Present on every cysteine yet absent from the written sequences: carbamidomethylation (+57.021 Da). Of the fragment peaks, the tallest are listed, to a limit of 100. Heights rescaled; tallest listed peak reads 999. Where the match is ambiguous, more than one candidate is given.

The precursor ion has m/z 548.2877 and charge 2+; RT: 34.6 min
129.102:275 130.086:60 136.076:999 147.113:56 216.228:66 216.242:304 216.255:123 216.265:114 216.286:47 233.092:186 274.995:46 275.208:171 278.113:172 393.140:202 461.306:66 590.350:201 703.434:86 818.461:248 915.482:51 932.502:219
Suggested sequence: YNDIESVKK
Certainty: firm
Modifications: none | Calculated monoisotopic mass: 1094.5608 Da | Intensity explained: 76% | Bond coverage: 7 of 8 | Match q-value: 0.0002 | Protein: Glutamate-1-semialdehyde 2,1-aminomutase (hemL, B9LA83) | Precursor neutral mass: 1094.561 Da
Explained peaks: y1-18 (129.102) | y1-17 (130.086) | imm(Y) (136.076) | y1 (147.113) | y2 (275.208) | b2 (278.113) | b3 (393.140) | y4 (461.306) | y5 (590.350) | y6 (703.434) | y7 (818.461) | y8-17 (915.482) | y8 (932.502)

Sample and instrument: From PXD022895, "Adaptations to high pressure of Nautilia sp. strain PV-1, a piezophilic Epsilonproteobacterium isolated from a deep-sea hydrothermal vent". The sample was prepared from Nautilia sp. PV-1. The study examines how hydrostatic pressure affects protein expression in a piezophilic, thermophilic, chemolithoautotrophic deep-sea vent bacterium. Cells were grown in a high-pressure continuous culture at high pressure (20 MPa) and low pressure, and in low-pressure batch culture, and compared by label-free spectral-counting proteomics with two biological and two technical replicates. Digestion enzyme: trypsin. The peptides were measured on Q Exactive HF.